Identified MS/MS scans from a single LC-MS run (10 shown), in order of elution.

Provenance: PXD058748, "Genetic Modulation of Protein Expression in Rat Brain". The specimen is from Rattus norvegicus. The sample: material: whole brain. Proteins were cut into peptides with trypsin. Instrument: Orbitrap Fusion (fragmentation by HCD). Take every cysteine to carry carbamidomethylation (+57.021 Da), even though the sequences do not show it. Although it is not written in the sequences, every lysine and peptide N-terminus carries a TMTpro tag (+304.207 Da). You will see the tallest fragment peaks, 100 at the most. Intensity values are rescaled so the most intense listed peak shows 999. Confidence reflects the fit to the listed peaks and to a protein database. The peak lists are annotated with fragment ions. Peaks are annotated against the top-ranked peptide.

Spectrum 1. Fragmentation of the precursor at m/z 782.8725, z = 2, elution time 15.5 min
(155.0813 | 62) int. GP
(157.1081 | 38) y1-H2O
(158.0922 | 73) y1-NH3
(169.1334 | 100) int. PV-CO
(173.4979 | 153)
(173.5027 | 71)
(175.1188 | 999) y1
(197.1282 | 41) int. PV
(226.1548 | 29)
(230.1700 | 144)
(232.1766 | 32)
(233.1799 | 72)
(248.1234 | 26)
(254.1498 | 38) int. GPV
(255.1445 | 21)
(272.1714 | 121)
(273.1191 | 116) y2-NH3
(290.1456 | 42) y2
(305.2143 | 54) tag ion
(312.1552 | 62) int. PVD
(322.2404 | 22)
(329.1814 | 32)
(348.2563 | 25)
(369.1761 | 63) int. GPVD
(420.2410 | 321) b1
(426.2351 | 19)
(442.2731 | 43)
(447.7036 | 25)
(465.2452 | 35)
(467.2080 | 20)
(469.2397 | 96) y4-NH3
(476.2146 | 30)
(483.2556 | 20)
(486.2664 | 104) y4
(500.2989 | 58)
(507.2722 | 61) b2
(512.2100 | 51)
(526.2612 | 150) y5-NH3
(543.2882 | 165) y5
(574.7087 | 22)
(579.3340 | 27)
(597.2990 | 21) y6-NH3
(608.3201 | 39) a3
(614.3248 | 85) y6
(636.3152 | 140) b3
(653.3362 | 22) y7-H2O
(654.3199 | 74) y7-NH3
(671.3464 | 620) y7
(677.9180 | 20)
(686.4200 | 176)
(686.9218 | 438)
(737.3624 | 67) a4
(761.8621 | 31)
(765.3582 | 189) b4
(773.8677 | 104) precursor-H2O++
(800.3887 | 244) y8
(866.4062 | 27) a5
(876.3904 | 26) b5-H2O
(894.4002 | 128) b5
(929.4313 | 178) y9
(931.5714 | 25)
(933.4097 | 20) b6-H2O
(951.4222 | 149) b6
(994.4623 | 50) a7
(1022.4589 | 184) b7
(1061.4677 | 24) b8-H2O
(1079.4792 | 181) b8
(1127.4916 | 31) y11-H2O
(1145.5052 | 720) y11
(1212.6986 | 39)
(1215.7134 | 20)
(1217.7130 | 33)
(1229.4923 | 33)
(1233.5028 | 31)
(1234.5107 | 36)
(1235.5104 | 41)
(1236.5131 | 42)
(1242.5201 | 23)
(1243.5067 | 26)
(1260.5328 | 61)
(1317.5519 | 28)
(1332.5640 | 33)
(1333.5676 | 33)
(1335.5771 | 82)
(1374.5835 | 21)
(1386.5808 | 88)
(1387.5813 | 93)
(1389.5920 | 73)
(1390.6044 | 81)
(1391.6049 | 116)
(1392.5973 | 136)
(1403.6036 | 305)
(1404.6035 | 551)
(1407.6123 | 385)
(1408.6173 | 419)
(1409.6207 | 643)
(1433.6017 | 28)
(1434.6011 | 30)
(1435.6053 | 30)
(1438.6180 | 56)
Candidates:
  DSEEEGAGPVDR: 99%

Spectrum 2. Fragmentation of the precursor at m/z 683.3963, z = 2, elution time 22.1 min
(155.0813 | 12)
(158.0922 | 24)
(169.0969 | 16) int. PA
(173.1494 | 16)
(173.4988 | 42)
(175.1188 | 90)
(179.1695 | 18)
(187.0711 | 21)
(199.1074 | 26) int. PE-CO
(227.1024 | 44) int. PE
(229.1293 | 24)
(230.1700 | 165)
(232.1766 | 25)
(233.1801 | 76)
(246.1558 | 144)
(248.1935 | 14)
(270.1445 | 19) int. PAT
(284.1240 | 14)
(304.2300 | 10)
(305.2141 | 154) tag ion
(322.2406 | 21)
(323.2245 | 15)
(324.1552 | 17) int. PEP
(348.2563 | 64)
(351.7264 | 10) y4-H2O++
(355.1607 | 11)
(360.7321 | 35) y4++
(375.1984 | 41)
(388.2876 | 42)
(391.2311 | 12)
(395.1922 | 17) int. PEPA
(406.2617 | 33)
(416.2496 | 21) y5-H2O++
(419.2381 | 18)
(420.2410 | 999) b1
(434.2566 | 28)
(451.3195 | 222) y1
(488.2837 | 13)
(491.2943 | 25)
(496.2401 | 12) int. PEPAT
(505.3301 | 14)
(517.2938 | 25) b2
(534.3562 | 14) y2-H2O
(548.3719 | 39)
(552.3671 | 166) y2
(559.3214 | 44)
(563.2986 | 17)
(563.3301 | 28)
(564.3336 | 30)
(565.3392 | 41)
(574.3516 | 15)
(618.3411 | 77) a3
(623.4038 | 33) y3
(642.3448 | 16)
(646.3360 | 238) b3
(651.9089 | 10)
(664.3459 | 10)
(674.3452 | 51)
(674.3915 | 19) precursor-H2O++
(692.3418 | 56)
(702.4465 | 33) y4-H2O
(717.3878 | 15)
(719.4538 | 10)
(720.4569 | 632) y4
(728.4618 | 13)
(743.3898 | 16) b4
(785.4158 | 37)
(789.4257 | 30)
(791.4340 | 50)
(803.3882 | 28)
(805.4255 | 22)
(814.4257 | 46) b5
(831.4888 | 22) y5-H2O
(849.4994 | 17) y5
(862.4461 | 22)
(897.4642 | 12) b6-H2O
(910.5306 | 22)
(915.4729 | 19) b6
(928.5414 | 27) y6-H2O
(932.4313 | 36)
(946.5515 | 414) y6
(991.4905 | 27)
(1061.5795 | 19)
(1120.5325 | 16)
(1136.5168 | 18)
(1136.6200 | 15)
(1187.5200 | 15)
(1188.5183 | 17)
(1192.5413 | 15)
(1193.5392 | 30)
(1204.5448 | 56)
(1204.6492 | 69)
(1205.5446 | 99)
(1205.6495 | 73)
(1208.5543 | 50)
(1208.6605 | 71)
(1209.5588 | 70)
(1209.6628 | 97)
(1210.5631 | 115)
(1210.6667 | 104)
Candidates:
  DPEPATK: 99%

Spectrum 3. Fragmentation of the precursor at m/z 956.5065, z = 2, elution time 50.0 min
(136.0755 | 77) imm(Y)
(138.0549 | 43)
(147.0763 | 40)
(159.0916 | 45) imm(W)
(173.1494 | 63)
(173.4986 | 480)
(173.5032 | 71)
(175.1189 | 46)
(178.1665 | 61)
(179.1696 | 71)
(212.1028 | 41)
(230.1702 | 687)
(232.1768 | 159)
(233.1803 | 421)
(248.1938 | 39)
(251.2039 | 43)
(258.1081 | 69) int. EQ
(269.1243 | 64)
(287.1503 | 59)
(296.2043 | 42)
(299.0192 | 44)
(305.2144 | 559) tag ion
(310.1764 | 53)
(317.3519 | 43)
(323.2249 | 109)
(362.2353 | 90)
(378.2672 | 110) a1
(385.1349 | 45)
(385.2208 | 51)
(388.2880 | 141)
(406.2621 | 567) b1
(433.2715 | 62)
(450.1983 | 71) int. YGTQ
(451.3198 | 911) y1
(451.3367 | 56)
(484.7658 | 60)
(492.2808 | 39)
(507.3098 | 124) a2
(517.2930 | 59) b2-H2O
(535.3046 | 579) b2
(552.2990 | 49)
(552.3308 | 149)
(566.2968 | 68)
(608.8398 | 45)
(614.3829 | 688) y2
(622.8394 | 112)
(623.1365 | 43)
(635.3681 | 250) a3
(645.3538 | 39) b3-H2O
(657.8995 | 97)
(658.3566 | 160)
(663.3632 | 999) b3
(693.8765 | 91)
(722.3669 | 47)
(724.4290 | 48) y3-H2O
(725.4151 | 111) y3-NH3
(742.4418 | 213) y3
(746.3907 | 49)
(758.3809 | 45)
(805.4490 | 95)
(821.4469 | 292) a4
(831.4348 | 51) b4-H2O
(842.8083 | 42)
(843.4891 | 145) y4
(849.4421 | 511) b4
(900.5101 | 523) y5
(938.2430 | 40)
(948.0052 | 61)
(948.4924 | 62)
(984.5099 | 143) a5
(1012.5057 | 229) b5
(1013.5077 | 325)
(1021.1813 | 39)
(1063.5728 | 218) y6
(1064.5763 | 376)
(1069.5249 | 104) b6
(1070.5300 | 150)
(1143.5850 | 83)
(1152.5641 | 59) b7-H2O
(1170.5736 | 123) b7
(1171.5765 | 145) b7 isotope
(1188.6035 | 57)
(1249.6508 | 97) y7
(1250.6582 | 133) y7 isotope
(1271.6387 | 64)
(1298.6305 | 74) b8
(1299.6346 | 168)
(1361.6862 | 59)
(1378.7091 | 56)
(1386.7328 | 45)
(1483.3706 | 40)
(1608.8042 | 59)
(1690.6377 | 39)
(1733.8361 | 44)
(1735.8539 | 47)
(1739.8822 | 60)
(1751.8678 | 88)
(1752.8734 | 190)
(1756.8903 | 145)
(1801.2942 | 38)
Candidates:
  TEQWYGTQYK: 99%

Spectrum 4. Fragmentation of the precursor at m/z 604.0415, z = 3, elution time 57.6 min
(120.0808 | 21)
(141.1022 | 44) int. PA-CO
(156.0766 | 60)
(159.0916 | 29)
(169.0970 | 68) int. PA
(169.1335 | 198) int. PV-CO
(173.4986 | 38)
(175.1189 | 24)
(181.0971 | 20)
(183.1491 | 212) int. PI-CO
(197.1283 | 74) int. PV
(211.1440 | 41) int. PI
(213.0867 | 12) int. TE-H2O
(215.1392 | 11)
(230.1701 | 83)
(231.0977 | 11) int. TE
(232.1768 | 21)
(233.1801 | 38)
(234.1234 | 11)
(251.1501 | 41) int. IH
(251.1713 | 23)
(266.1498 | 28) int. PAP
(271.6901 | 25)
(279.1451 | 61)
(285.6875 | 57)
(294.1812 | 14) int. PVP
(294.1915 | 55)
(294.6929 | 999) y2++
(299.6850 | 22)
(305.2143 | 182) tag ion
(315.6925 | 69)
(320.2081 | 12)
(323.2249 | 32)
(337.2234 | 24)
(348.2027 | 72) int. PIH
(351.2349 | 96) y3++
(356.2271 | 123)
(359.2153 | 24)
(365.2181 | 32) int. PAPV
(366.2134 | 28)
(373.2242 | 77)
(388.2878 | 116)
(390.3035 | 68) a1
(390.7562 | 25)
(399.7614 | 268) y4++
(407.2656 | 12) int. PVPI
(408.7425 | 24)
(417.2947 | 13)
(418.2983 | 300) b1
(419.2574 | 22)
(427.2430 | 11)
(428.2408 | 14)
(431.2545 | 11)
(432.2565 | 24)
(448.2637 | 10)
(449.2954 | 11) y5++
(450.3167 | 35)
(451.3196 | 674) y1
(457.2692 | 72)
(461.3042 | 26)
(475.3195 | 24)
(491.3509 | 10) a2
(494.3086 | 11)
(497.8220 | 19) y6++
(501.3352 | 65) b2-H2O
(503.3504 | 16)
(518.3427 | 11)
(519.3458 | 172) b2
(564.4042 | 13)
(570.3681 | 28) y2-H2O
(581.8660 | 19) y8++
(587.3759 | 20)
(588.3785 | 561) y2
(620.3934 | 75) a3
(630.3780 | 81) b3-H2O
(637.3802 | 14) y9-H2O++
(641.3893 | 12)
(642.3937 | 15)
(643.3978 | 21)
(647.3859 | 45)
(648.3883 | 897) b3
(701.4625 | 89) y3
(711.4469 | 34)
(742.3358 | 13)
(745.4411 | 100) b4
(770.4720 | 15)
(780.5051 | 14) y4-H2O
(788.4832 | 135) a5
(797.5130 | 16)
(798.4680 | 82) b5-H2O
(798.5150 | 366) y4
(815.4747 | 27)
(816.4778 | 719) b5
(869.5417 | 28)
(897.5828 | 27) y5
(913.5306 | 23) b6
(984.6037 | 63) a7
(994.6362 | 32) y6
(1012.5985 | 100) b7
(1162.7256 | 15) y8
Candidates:
  LTEPAPVPIHK: 99%

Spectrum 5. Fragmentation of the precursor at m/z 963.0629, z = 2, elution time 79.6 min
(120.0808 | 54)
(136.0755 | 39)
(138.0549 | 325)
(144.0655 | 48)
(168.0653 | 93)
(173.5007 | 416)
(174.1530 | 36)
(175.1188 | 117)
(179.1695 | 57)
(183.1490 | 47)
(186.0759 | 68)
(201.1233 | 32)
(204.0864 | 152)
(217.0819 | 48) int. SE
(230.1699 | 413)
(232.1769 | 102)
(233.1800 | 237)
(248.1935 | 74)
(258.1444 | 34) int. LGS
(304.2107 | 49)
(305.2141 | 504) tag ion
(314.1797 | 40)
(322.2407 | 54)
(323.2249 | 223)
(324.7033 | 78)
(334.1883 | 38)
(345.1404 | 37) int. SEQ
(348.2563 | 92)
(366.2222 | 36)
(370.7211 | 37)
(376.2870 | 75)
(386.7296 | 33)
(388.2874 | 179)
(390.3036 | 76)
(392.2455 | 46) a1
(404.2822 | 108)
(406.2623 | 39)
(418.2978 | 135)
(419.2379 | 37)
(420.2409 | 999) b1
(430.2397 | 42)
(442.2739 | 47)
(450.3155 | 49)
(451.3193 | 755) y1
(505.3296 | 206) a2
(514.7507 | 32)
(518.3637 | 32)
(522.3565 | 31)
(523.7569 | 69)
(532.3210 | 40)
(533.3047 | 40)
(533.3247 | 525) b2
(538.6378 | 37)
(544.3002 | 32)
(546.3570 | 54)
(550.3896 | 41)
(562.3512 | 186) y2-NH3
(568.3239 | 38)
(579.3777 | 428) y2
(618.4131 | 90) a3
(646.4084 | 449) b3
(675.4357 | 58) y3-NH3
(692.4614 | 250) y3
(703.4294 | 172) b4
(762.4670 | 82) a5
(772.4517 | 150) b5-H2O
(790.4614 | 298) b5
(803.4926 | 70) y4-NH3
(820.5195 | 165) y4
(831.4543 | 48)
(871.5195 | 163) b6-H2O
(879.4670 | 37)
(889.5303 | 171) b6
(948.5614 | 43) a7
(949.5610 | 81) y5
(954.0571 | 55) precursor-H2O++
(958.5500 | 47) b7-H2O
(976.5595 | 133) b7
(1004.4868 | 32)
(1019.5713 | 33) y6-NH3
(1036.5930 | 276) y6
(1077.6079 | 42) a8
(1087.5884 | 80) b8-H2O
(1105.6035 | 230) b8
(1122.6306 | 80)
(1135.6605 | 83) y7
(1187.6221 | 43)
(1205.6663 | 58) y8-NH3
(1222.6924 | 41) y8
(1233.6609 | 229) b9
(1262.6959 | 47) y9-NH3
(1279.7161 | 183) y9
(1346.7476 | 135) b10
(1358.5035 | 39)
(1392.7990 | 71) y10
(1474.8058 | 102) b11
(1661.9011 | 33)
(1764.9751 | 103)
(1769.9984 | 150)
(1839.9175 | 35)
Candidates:
  DILGSVSEQIQK: 99%

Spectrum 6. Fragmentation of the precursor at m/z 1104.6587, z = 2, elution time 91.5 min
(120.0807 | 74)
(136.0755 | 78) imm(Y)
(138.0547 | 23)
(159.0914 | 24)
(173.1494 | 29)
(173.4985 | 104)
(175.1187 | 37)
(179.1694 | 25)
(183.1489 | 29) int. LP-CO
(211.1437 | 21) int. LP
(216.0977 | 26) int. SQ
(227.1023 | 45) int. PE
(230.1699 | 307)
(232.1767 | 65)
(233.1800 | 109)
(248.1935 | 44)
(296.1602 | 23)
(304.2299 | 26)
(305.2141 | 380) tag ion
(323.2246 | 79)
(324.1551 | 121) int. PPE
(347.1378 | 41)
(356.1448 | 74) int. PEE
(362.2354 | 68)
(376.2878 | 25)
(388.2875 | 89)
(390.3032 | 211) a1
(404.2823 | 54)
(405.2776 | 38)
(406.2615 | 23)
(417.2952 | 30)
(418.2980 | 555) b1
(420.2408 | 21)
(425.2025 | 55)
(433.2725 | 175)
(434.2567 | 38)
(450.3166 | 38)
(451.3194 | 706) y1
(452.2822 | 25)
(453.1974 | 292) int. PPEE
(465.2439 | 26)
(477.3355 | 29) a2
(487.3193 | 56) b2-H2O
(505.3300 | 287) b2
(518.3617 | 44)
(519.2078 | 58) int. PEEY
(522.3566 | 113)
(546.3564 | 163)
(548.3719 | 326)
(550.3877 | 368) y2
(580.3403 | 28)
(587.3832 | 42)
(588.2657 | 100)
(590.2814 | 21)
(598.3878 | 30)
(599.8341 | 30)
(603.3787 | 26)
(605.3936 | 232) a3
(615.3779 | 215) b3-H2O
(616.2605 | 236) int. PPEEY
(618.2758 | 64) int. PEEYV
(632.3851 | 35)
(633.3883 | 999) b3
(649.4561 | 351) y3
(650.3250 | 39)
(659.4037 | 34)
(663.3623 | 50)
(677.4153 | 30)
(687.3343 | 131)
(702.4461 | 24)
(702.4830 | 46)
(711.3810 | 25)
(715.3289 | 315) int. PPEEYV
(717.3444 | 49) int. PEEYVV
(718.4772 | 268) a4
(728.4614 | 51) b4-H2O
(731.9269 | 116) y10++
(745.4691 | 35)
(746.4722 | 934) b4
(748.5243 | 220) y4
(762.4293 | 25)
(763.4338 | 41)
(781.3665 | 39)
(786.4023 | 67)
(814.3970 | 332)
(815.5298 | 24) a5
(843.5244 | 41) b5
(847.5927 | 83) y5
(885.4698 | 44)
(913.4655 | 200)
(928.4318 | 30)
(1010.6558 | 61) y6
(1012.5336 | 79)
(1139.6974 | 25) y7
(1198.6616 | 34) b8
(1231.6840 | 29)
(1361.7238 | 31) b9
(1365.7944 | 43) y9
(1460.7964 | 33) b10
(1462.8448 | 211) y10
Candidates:
  LSQLPPEEYVVVVK: 99%

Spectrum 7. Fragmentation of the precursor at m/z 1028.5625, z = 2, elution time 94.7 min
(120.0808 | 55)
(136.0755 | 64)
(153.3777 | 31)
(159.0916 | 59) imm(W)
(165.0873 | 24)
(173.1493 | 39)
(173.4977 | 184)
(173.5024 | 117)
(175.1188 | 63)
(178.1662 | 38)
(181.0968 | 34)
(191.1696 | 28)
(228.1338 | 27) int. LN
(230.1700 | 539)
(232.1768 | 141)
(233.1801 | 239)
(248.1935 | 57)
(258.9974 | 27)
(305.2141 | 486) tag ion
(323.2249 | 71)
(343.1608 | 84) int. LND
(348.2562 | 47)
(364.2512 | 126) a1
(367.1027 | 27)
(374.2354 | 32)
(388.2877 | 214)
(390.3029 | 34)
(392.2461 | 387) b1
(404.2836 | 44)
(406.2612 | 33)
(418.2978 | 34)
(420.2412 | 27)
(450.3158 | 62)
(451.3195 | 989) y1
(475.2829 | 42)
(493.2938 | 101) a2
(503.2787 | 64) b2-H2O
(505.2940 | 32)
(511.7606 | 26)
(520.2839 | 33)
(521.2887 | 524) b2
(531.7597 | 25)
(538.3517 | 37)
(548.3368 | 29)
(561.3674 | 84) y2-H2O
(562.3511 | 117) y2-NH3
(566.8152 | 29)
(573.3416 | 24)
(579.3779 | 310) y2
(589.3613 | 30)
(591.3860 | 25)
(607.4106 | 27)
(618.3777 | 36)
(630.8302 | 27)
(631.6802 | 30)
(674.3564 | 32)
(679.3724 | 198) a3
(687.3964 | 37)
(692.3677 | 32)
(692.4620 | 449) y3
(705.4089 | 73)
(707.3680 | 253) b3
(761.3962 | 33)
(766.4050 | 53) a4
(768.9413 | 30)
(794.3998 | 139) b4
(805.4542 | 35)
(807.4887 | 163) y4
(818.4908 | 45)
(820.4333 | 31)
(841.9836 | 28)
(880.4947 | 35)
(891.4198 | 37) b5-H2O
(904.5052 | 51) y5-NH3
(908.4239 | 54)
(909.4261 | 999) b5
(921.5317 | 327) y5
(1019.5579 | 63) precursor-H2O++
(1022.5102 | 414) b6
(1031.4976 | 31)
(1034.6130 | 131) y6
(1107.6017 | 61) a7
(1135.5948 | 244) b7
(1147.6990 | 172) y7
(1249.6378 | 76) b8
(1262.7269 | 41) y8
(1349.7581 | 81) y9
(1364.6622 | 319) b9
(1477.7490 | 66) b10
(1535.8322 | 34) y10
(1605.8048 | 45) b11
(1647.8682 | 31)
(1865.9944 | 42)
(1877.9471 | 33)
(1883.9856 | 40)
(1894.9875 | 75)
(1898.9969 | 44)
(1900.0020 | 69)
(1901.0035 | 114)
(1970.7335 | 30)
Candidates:
  SEWSDLLNDLQK: 99%

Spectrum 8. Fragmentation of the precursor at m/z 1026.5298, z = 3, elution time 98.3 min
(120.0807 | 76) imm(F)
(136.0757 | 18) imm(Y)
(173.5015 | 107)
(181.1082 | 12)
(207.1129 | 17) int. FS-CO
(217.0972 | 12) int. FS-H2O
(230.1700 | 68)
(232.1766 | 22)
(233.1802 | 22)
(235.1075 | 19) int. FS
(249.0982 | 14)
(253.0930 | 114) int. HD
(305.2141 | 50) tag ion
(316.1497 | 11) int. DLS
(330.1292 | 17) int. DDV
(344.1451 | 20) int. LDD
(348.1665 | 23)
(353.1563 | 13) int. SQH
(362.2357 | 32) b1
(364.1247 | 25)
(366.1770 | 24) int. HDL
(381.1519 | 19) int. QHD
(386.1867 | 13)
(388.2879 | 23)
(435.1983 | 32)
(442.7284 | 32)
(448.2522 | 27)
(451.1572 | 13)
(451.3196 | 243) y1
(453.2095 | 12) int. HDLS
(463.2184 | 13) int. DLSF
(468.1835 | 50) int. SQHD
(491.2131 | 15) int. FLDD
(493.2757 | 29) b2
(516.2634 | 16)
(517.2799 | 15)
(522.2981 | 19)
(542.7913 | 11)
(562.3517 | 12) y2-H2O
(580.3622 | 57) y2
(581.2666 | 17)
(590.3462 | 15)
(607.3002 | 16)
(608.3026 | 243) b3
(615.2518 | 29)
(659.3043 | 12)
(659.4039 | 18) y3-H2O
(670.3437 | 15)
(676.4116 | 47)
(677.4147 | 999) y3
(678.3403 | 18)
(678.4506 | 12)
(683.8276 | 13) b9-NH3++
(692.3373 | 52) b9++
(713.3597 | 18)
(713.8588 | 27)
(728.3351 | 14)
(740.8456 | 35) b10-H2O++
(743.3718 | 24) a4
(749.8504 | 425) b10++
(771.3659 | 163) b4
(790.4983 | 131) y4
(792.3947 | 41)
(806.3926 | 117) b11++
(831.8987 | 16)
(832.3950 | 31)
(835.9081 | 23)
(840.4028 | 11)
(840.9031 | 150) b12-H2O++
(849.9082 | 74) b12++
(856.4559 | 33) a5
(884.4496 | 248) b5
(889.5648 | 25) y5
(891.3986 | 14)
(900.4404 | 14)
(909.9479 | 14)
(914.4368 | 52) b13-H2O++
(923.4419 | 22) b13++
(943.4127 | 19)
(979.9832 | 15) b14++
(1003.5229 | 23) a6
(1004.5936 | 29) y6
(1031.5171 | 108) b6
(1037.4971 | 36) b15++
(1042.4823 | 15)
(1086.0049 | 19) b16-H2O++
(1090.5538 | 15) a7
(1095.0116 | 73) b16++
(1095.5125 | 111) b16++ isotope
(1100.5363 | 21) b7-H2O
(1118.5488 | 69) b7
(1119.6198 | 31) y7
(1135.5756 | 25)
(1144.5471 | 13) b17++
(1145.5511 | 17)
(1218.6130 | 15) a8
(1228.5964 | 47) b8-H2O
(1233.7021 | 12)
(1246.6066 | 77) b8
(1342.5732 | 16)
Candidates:
  GMDYLFSQHDLSFLDDVIPEK: 99%

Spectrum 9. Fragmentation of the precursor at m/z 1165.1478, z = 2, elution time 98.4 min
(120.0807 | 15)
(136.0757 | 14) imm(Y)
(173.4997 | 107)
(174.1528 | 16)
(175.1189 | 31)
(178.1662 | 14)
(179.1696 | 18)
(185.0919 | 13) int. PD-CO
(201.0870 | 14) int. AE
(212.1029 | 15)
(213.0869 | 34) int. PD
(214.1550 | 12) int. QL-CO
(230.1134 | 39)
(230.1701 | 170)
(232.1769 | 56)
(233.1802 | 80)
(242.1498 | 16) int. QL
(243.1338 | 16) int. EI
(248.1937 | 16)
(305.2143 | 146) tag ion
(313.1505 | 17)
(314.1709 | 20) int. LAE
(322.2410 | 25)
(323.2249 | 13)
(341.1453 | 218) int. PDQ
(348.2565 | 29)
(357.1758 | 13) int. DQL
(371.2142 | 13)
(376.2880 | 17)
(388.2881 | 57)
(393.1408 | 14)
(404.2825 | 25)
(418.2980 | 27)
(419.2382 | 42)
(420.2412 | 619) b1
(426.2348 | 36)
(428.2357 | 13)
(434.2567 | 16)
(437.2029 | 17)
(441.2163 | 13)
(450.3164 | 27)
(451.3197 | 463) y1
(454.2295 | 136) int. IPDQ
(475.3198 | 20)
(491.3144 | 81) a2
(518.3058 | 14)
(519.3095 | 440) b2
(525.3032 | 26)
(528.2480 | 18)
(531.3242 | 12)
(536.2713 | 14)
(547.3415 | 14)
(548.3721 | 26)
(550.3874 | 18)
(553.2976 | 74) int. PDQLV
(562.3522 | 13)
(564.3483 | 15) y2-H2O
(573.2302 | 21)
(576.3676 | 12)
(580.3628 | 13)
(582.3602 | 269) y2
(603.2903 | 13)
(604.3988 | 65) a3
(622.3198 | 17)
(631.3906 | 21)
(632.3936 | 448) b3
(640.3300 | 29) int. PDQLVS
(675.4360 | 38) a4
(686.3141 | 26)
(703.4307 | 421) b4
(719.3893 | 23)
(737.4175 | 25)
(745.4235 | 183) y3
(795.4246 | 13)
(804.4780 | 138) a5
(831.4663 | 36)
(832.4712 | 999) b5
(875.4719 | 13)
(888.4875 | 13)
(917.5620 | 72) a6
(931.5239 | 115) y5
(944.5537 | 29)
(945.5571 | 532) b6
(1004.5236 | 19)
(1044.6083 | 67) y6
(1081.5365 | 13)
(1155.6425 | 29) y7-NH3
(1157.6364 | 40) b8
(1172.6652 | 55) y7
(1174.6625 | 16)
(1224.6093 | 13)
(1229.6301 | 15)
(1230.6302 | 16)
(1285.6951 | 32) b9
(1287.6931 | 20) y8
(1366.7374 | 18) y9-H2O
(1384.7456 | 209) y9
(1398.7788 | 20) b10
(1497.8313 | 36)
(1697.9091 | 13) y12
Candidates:
  DVLAEIPDQLVSYMK: 99%

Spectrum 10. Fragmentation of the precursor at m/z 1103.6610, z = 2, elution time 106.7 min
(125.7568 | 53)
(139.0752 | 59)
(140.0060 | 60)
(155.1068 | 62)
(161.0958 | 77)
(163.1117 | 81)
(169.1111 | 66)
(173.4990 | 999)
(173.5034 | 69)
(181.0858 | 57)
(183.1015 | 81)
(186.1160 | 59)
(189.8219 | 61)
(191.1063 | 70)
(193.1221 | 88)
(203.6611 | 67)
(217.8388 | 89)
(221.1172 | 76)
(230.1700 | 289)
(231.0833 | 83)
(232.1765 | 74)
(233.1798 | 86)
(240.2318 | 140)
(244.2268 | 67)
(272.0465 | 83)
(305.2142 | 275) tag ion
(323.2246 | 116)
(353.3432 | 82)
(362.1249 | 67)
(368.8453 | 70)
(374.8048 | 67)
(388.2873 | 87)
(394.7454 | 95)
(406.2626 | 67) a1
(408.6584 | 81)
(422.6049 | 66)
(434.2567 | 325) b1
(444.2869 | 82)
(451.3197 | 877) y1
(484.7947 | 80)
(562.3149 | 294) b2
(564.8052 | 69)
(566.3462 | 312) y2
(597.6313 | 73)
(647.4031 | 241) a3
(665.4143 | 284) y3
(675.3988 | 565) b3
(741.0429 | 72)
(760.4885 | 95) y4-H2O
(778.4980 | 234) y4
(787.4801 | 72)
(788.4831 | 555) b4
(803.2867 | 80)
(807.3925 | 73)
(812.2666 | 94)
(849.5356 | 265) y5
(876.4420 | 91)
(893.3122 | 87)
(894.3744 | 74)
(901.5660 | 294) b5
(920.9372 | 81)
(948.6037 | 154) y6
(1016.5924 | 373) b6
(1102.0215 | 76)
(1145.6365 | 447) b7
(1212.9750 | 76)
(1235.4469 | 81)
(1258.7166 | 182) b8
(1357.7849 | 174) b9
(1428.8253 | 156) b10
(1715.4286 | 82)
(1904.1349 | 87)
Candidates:
  EQLLLDELVALVDK: 99%